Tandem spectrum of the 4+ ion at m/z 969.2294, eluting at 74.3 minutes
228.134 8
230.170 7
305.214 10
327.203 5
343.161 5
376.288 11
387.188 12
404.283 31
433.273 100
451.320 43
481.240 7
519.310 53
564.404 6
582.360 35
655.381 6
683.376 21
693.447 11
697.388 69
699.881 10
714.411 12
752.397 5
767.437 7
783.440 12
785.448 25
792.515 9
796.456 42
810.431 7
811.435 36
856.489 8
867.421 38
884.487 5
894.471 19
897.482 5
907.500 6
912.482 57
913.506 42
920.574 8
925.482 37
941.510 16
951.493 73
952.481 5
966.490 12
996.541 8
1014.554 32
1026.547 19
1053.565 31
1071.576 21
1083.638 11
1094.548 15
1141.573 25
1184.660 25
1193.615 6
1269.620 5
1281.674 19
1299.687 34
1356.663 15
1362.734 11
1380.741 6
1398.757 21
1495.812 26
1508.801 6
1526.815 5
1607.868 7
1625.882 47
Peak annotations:
mz,ion
451.320,y1 +K[TMTpro]
582.360,y2 +M
697.388,y3 +D
796.456,y4 +V
1026.547,y6 +TE
1141.573,y7 +D
1356.663,y9 +SQ
433.273,b1 +[TMTpro]-Q
714.411,b4 +PPS
785.448,b5 +A
913.506,b6 +Q
1014.554,b7 +T
1071.576,b8 +G
1184.660,b9 +L
1299.687,b10 +D
1398.757,b11 +V
1526.815,b12 +Q
1625.882,b13 +V
767.437,b5-H2O
996.541,b7-H2O
1053.565,b8-H2O
1281.674,b10-H2O
1380.741,b11-H2O
1508.801,b12-H2O
1607.868,b13-H2O
228.134,int(VQ)
327.203,int(VQV)
343.161,int(DVQ)
387.188,int(TGLD)
481.240,int(PPSAQ)
305.214,whole tag
Proposed sequence: [TMTpro]-QPPSAQTGLDVQVVSAAGDSGTM[Oxidation]SQDTEVDMK[TMTpro] - near certain, 99%
Modifications: a TMTpro tag on the N-terminus, oxidation on M23 and a TMTpro tag on K32
Elemental formula: C148[13C]14H267N39[15N]4O61S2
Calculated mass: 3872.8905 Da
Cleavages seen: 18 of 31
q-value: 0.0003
Source protein: Amino acid transporter heavy chain SLC3A2 (Slc3a2, A0A0H2UHQ0)
Species: Rattus norvegicus
Measured neutral mass: 3872.888 Da
Order not fixed by the main ion series: P2-S4, V14-M23, S24-Q25, T27-E28

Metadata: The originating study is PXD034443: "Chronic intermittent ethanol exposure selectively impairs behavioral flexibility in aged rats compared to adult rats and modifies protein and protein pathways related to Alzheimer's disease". The sample originates from Rattus norvegicus. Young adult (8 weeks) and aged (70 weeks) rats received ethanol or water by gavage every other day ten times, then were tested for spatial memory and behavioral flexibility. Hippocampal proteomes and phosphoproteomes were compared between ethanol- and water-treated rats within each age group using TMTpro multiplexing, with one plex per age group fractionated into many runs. Sample details: material: hippocampus; time: aged (70 weeks old at start); tmt mix: ethanol gavage and water gavage rats; fraction: 15. Protein digestion was performed with trypsin. Recorded on Q Exactive HF.